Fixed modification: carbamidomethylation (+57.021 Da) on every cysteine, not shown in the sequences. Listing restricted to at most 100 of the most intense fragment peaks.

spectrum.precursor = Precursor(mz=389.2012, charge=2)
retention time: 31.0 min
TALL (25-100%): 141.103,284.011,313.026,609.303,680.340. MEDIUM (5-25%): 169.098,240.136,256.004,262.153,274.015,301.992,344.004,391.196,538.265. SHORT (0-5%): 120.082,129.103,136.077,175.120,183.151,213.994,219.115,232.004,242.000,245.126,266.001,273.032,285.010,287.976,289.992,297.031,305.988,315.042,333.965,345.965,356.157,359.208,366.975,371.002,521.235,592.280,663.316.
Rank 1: PAAFESR
Estimated confidence: 99%
PTMs: none | Calculated mass: 776.3817 Da | Precursor error: +7.9 ppm | Explained intensity: 51% | Backbone bonds with an ion: 6 of 6 | Protein match: ATP synthase mitochondrial F1 complex assembly factor 1 (ATPAF1, Q5TC12) | Residues: 92-98 | Species: Homo sapiens
Explained peaks:
175.120  y1
262.153  y2
391.196  y3
538.265  y4
609.303  y5
680.340  y6
169.098  b2
240.136  b3
245.126  y2-17
521.235  y4-17
592.280  y5-17
663.316  y6-17
141.103  a2
219.115  internal-AF
120.082  imm F

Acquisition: Sampled organism(s): Homo sapiens. Precursors were fragmented using HCD.